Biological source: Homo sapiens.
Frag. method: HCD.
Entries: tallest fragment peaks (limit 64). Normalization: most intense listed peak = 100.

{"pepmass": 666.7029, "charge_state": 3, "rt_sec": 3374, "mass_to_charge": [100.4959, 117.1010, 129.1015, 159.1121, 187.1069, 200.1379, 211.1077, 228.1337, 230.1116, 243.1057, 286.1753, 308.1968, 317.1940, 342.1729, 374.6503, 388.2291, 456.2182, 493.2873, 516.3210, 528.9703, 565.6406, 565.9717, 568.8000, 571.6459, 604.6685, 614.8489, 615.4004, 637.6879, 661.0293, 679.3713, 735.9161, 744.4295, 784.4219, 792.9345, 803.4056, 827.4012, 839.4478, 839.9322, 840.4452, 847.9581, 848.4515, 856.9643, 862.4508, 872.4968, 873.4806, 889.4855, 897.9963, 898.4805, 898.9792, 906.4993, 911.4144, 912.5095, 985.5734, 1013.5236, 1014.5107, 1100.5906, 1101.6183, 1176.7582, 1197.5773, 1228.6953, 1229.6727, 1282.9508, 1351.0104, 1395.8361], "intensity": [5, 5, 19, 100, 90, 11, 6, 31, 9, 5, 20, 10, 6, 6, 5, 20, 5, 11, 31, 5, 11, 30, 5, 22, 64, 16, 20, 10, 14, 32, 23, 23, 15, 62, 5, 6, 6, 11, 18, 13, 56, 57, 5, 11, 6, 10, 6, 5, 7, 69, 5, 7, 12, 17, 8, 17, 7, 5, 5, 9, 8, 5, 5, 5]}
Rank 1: SVVQNLEKDLQEVKAAAR (almost certain)
Modifications: none; Chemical formula: C85H148N26O29; Monoisotopic mass: 1997.0906 Da; Error: -1.8 ppm; Share of listed intensity explained: 79%; From protein: Talin-1 (TLN1, Q9Y490); Protein positions: 1055-1072; Species: Homo sapiens; Precursor neutral mass: 1997.087 Da
Explained peaks: a(2) (159.1121); b(2) (187.1069); int(KA) (200.1379); int(VQ) (228.1337); int(QN) (243.1057); b(3) (286.1753); y(6)++ (308.1968); y(3) (317.1940); int(VQN) (342.1729); y(4) (388.2291); y(9)++ (493.2873); y(5) (516.3210); y(15)+++ (571.6459); y(16)+++ (604.6685); y(11)++ (614.8489); y(6) (615.4004); y(17)+++ (637.6879); parent-NH3+++ (661.0293); y(12)++ (679.3713); y(13)++ (735.9161); y(7) (744.4295); y(14)-NH3++ (784.4219); y(14)++ (792.9345); y(15)-H2O++ (847.9581); y(15)-NH3++ (848.4515); y(15)++ (856.9643); y(8) (872.4968); y(16)-NH3++ (897.9963); y(16)++ (906.4993); y(9) (985.5734); b(9) (1013.5236); y(10) (1100.5906); y(11) (1228.6953)